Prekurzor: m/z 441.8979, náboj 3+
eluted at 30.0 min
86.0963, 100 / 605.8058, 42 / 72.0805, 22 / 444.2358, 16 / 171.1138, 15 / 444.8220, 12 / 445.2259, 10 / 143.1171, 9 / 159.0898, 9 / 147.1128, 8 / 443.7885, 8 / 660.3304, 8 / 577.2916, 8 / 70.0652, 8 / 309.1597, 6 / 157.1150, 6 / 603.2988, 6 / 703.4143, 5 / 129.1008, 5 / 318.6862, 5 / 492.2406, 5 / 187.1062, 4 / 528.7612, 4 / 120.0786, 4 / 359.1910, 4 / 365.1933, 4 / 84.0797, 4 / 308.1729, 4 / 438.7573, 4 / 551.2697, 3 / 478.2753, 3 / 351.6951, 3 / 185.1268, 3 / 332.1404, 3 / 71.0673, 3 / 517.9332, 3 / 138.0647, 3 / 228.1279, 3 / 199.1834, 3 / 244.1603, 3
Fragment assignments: 86.0963 immonium L/I, 605.8058 y10++, 72.0805 immonium V, 171.1138 b2, 143.1171 a2, 159.0898 immonium W, 147.1128 y1, 660.3304 y5, 577.2916 y9++, 70.0652 immonium P, 129.1008 y1-H2O, 492.2406 y7++, 365.1933 internal GVAH, 84.0797 immonium K-NH3, 308.1729 internal VAH, 478.2753 b5
What it could be:
1. LGVAHWPTWEK, 0.99
Calculated monoisotopic mass: 1322.6772 Da | Mass error: -4.0 ppm | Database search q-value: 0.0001 | Observed mass: 1322.672 Da | Order not fixed by the main ion series: V3-A4, P7-E10

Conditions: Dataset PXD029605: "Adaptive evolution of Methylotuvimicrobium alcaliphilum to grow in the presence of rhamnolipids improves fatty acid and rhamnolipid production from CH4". Biological source: Methylotuvimicrobium alcaliphilum 20Z. Sample details: material: cells; medium: Pi medium with methane. Digestion of the proteins employed trypsin. Instrument = 6550 iFunnel Q-TOF LC/MS.